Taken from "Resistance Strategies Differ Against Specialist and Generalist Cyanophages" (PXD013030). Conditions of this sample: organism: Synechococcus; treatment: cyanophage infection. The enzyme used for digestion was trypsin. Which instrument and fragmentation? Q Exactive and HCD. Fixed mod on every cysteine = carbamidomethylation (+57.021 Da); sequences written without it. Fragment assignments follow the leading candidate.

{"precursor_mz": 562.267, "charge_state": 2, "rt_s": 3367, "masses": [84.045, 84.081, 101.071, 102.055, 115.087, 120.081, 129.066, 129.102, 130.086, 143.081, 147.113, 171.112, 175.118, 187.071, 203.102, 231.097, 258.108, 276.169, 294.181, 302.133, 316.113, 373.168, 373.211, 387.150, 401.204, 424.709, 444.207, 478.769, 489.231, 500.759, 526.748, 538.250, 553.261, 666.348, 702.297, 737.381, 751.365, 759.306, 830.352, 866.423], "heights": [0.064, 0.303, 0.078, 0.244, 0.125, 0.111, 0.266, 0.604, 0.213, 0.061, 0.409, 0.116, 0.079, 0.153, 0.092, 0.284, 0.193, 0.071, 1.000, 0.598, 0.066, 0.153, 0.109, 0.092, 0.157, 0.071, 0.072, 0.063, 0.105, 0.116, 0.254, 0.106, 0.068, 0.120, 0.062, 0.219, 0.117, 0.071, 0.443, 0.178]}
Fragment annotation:
- 147.113: y1
- 751.365: y6
- 526.748: y9++
- 143.081: b2
- 373.168: b4
- 129.102: y1-H2O
- 130.086: y1-NH3
- 373.211: y3-NH3
- 115.087: a2
- 553.261: precursor-H2O++
- 84.045: imm E-H2O
- 84.081: imm K-NH3
- 102.055: imm E
Sequences that fit:
  AATETEMKDK, probability 60%
Precursor neutral mass: 1122.519 Da